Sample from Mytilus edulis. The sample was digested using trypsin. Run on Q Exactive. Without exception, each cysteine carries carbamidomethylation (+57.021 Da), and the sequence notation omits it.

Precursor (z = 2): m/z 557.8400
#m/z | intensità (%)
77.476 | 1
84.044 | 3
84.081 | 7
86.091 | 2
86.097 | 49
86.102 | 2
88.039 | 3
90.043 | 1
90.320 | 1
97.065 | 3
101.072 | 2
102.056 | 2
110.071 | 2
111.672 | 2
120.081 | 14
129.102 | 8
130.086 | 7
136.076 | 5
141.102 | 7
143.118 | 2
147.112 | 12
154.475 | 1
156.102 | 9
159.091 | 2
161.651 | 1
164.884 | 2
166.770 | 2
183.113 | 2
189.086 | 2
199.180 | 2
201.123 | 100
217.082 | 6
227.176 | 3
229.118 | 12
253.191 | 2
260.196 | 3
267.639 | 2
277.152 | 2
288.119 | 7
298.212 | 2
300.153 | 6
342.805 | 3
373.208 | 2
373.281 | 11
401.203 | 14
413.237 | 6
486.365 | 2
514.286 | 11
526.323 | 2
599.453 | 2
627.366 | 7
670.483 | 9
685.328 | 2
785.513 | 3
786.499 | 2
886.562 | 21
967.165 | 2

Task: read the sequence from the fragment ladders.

Precursor m/z = 557.8400, charge = 2+, neutral mass = 1113.665 Da.

y ladder as read from the C-terminus, with water plus a proton (19.018) as the base:
y1 147.112: +128.094 = K
y2 260.196: +113.084 = L/I
y3 373.281: +113.085 = L/I
y4 486.365: +113.084 = L/I
y5 599.453: +113.088 = L/I
y6 670.483: +71.030 = A
y7 785.513: +115.030 = D
y8 886.562: +101.049 = T
Subtract the last y ion from the whole peptide (MH+): 228.11 = possibly D + L/I, or E + V, or M + P

Combined: <228.11>TDALLLLK. These steps give only the mass of each gap. L = Leu or Ile.

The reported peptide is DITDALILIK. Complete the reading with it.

- DI: calculated 228.111, observed 228.11
Calculated mass 1113.665 Da; observed 1113.665 Da.

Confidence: 99%
Matched peaks:
  84.081 imm(K-NH3)
  86.097 imm(L/I)
  88.039 a1
  129.102 y1-H2O
  130.086 y1-NH3
  147.112 y1
  189.086 internal-TD-CO
  199.180 internal-LI-CO
  201.123 a2
  217.082 internal-TD
  227.176 internal-LI
  229.118 b2
  260.196 y2
  288.119 internal-TDA
  298.212 internal-ALI
  300.153 internal-DAL
  373.281 y3
  401.203 internal-ITDA
  413.237 internal-DALI
  486.365 y4
  599.453 y5
  670.483 y6
  785.513 y7
  886.562 y8